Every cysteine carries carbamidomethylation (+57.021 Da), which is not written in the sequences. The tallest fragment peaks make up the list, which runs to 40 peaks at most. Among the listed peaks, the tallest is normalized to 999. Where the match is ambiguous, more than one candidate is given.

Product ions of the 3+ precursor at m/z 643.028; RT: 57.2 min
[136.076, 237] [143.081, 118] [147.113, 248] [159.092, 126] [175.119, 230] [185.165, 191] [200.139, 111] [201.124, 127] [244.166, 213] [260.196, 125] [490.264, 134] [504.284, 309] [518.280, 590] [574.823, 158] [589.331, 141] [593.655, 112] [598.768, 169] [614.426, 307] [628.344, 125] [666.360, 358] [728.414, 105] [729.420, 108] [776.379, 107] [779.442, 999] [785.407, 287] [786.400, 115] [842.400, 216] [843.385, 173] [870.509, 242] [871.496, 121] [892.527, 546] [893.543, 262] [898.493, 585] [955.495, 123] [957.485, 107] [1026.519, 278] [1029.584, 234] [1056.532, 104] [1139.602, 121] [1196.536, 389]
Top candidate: RQLLNCLHIITLYNR (prob. 0.90)
Modified residues: only the fixed ones
Bond coverage: 6 of 14
Observed mass: 1926.062 Da
Order not shown by the fragments: R1-C6, T11-N14
Fragment annotation: {"imm. Y": 136.076, "y1": 175.119, "b8^2": 518.280, "b9^2": 574.823, "y5": 666.360, "b12-H2O^2": 729.420, "y6": 779.442, "b6": 785.407, "y7": 892.527, "b7": 898.493, "y8": 1029.584}

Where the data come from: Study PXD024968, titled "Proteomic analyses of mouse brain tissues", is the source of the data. Sampled organism(s): Mus musculus. Proteolysis: trypsin. Instrument = Q Exactive HF; fragmentation = HCD.